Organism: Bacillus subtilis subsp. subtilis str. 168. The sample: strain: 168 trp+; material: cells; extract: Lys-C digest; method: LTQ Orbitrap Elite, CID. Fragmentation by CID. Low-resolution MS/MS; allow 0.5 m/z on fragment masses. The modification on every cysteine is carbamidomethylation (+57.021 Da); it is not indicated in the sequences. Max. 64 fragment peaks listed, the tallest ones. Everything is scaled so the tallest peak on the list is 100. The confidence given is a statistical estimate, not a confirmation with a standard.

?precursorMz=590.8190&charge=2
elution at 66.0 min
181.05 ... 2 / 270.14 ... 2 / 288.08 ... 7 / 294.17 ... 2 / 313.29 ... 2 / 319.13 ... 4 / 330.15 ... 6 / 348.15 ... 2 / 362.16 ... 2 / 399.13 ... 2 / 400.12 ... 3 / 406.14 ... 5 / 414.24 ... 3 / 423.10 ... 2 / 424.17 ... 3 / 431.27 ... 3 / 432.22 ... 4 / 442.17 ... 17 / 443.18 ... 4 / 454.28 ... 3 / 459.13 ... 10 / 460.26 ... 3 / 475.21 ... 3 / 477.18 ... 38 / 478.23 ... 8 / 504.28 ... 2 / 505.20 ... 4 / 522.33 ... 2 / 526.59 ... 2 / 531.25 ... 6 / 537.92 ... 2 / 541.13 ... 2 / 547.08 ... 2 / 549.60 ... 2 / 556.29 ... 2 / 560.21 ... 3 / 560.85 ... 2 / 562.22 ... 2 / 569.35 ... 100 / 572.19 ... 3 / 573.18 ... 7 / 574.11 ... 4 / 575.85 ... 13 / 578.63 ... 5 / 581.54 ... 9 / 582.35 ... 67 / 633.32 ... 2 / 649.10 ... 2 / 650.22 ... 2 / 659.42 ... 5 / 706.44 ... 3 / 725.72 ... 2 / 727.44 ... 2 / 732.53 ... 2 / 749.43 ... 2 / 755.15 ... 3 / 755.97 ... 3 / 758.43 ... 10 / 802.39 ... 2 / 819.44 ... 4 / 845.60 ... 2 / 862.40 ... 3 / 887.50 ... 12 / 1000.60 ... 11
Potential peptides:
#1 (+43.01)-HIEVQVIGDK (probable, 85%)
Chemical formula: C51H85N15O17
Calculated monoisotopic mass: 1179.6248 Da
Explained intensity: 20%
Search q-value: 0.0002
Source protein: Pyruvate carboxylase (pyc, Q9KWU4)
Position in protein: 213-222
Observed mass: 1179.623 Da
Interpreted peaks: b1 (181.05), b2 (294.17), y3 (319.13), y6²⁺ (330.15), y4-H2O (414.24), b3 (423.10), y4 (432.22), b4-H2O (504.28), b4 (522.33), y5 (531.25), parent-H2O²⁺ (581.54), b5-NH3 (633.32), b5 (650.22), y6 (659.42), b6 (749.43), y7 (758.43), b7 (862.40), y8 (887.50), y9 (1000.60)